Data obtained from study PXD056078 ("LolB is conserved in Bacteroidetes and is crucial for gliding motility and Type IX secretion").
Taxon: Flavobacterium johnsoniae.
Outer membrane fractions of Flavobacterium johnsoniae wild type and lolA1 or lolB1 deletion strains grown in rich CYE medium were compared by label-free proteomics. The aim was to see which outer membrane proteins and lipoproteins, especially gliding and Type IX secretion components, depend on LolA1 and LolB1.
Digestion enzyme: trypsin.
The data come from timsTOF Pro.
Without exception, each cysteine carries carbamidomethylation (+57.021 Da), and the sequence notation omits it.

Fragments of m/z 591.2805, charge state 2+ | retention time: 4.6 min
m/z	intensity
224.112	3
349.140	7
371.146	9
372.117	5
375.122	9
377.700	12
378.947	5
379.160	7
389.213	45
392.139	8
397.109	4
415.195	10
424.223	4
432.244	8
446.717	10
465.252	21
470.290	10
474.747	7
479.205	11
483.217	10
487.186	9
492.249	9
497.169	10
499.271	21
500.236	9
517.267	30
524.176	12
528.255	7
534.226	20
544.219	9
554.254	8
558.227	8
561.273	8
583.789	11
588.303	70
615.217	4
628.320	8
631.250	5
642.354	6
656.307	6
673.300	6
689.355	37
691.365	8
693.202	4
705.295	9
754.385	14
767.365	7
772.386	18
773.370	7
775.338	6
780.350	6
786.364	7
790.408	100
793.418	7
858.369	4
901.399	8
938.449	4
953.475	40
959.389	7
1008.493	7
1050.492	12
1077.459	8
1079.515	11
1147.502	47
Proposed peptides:
- NNYTTAQNQK (prob. 0.99)
Molecular formula: C48H76N16O19; Calculated monoisotopic mass: 1180.5473 Da; Mass error: -0.7 ppm; Matched intensity: 44%; Bond coverage: 6 of 9; Precursor neutral mass: 1180.546 Da; Residues whose order the peaks leave open: N8-K10
Fragment annotation:
224.112	3	?
349.140	7	?
371.146	9	?
372.117	5	?
375.122	9	?
377.700	12	?
378.947	5	?
379.160	7	internal-NYT
389.213	45	y3
392.139	8	?
397.109	4	?
415.195	10	internal-TAQN
424.223	4	?
432.244	8	?
446.717	10	?
465.252	21	?
470.290	10	?
474.747	7	?
479.205	11	?
483.217	10	?
487.186	9	?
492.249	9	?
497.169	10	?
499.271	21	?
500.236	9	?
517.267	30	y4
524.176	12	?
528.255	7	?
534.226	20	?
544.219	9	?
554.254	8	?
558.227	8	?
561.273	8	?
583.789	11	?
588.303	70	y5
615.217	4	?
628.320	8	?
631.250	5	?
642.354	6	?
656.307	6	?
673.300	6	?
689.355	37	y6
691.365	8	?
693.202	4	?
705.295	9	?
754.385	14	?
767.365	7	?
772.386	18	y7-H2O
773.370	7	y7-NH3
775.338	6	b7-H2O
780.350	6	?
786.364	7	?
790.408	100	y7
793.418	7	?
858.369	4	?
901.399	8	?
938.449	4	?
953.475	40	y8
959.389	7	?
1008.493	7	?
1050.492	12	y9-NH3
1077.459	8	?
1079.515	11	?
1147.502	47	?